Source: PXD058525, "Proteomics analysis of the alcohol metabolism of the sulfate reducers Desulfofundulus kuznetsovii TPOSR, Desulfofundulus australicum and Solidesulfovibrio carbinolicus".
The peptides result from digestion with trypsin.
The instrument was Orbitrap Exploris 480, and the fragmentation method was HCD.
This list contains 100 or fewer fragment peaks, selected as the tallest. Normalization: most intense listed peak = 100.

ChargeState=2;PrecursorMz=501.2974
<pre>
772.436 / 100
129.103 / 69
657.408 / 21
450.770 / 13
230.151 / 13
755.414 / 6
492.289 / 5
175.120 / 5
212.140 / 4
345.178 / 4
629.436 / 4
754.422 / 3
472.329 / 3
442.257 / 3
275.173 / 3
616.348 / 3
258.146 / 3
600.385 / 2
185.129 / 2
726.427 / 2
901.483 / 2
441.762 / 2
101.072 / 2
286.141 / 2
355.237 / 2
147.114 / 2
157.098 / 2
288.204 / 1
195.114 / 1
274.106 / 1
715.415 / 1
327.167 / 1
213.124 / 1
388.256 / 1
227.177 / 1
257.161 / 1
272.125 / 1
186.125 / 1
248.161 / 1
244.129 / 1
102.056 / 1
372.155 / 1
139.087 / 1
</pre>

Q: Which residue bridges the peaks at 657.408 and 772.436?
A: Delta = 115.028; match: asparagine (N) with deamidation (residue mass 115.027).

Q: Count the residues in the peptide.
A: 9 residues in total.

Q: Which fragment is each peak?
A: immonium Q 101.072; y1 175.120; int(AI) 185.129; b2-H2O 212.140; b2-NH3 213.124; int(IL) 227.177; b2 230.151; int(KN(deam)) 244.129; y2 288.204; b3-H2O 327.167; b3 345.178; int(N(deam)GQA) 372.155; y8-NH3++ 442.257; y8++ 450.770; y4 472.329; p-H2O++ 492.289; y5 600.385; y6 657.408; y7-NH3 755.414; y7 772.436

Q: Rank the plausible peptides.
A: TKN(deam)GQAILR
Probability: 0.90

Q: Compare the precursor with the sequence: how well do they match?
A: The theoretical value, m/z 501.2905, yields a relative error of +13.7 ppm.

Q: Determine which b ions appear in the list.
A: b2 and b3.

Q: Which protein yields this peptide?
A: Large ribosomal subunit protein bL34 (rpmH, A0A4P6HLN0, Solidesulfovibrio carbinolicus), residues 25 to 33.